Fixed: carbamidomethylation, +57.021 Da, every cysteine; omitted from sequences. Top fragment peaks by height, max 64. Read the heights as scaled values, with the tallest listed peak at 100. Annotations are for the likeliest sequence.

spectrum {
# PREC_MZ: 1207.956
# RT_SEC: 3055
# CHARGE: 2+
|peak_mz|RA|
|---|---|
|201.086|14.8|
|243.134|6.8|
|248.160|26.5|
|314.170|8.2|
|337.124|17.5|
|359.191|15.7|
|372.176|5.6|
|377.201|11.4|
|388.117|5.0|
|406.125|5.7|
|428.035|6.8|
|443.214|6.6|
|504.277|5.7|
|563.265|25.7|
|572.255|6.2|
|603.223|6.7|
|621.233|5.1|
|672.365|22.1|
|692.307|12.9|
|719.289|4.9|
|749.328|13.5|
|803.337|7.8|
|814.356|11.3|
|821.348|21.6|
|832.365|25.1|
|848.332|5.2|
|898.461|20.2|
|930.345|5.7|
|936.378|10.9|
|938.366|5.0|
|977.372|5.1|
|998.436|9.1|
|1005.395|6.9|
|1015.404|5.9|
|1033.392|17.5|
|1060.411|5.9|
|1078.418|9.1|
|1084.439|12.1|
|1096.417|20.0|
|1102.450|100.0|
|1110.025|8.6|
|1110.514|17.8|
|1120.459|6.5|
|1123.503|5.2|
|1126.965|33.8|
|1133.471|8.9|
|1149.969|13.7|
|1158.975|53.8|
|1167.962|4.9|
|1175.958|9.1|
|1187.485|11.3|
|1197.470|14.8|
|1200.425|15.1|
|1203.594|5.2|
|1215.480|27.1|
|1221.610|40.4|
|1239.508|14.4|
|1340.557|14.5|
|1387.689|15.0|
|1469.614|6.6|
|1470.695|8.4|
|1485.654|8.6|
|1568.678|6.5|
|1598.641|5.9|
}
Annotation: {"y2 +TK": 248.160, "y3 +E": 377.201, "y5 +GE": 563.265, "y6 +E": 692.307, "y7 +E": 821.348, "y8 +D": 936.378, "y10 +PS[Phospho]": 1200.425, "b2 +AE": 201.086, "b3 +L": 314.170, "b4 +E": 443.214, "b5 +E": 572.255, "b6 +M[Oxidation]": 719.289, "b7 +E": 848.332, "b8 +E": 977.372, "b9 +T": 1078.418, "b10 +H": 1215.480, "y3-H2O": 359.191, "y7-H2O": 803.337, "y9-H3PO4": 1005.395, "y10-H3PO4": 1102.450, "y11-H3PO4": 1239.508, "y12-H3PO4": 1340.557, "y14-H3PO4": 1598.641, "b9-H2O": 1060.411, "b10-H2O": 1197.470, "a10": 1187.485, "precursor-H3PO4++": 1158.975, "precursor-CH4SO++": 1175.958, "internal-EL": 243.134, "internal-ELE": 372.176, "internal-EEM[Oxidation]-H2O": 388.117, "internal-EEM[Oxidation]": 406.125}
Top candidate: AELEEM[Oxidation]EETHPS[Phospho]DEEGEETK, probability 99%
Mods: oxidation on M6 and phosphorylation on S12 | Calculated monoisotopic mass: 2413.8992 Da | Bonds covered: 15 of 19 | Precursor neutral mass: 2413.897 Da | Order taken from the database: A1-E2, P11-S12, G16-E17, T19-K20

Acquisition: The study covers Macaca mulatta and Rattus norvegicus. The proteins had been digested by trypsin. Data were collected on Q Exactive.